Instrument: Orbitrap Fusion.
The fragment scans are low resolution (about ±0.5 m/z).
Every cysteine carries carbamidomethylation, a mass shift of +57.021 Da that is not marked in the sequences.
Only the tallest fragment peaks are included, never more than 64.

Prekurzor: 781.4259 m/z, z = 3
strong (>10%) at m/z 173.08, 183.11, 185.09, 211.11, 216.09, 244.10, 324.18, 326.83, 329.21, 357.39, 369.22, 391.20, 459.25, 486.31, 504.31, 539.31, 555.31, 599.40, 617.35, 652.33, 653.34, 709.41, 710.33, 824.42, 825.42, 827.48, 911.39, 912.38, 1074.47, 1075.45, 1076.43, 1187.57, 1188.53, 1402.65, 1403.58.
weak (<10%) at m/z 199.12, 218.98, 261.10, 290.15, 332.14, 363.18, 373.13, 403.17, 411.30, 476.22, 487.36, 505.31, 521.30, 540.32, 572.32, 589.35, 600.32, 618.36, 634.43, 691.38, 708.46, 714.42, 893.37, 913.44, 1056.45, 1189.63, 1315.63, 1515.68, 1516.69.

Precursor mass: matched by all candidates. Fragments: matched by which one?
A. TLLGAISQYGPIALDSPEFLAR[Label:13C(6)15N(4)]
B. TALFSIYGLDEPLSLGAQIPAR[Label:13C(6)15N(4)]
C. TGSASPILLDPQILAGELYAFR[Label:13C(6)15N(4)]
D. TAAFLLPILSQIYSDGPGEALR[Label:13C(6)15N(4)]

Best fit: D
The counts of b and y ions that match are 2 for A, 3 for B, 3 for C and 20 for D.

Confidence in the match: 99%
Marked peaks:
173.08,b2
185.09,y1
216.09,a3
244.10,b3
326.83,y6++
363.18,a4
369.22,y3
373.13,b4-H2O
391.20,b4
476.22,a5
486.31,b5-H2O
487.36,b5-H2O iso1
504.31,b5
555.31,y5
589.35,a6
599.40,b6-H2O
600.32,b6-H2O iso1
617.35,b6
618.36,b6 iso1
634.43,y6-H2O
652.33,y6
653.34,y6 iso1
691.38,y7-H2O
709.41,y7
710.33,y7 iso1
714.42,b7
824.42,y8
825.42,y8 iso1
827.48,b8
893.37,y9-H2O
911.39,y9
912.38,y9 iso1
1056.45,y10-H2O
1074.47,y10
1075.45,y10 iso1
1187.57,y11
1188.53,y11 iso1
1315.63,y12
1402.65,y13
1403.58,y13 iso1
1515.68,y14
1516.69,y14 iso1